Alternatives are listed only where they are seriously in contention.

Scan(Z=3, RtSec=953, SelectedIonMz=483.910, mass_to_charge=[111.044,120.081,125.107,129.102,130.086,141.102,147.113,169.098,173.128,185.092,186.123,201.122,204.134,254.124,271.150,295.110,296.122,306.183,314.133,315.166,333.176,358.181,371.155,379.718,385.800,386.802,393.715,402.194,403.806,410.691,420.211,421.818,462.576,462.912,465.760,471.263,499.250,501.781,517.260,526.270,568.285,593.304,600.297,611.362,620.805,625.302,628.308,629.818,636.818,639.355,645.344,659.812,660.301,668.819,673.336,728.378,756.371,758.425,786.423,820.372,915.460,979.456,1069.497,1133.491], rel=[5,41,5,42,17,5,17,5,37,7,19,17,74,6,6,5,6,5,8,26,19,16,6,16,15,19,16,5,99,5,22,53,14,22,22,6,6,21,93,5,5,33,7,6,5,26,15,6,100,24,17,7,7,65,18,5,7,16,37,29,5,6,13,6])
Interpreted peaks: 147.113 y1, 204.134 y2, 333.176 y3, 420.211 y4, 517.260 y5, 979.456 y9, 568.285 y10 2+, 625.302 y11 2+, 668.819 y12 2+, 201.122 b2, 315.166 b3, 471.263 b4, 639.355 b6, 786.423 b7, 393.715 b7 2+, 129.102 y1-H2O, 130.086 y1-NH3, 186.123 y2-H2O, 402.194 y4-H2O, 499.250 y5-H2O, 600.297 y6-CH4SO, 915.460 y9-CH4SO, 593.304 y11-CH4SO 2+, 636.818 y12-CH4SO 2+, 659.812 y12-H2O 2+, 660.301 y12-NH3 2+, 173.128 a2, 611.362 a6, 758.425 a7, 462.576 parent-CH4SO 3+, 141.102 int. PA-CO, 169.098 int. PA, 185.092 int. PS, 271.150 int. NR, 295.110 int. FM(+15.99), 296.122 int. PSE-H2O, 314.133 int. PSE, 358.181 int. SNR, 371.155 int. PSEG, 120.081 imm(F), 462.912 parent-CH4SO 3+ 13C
Suggested sequence: LSNRPAFM(+15.99)PSEGK (confidence 50%) / ISNRPAFM(+15.99)PSEGK (confidence 50%)
These differ only by I and L, which have the same mass.
Precursor neutral mass: 1448.708 Da

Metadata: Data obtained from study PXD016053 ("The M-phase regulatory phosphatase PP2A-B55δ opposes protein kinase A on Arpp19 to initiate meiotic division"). Sample organism: Xenopus laevis. Proteolysis: trypsin. MS instrument: Q Exactive Plus.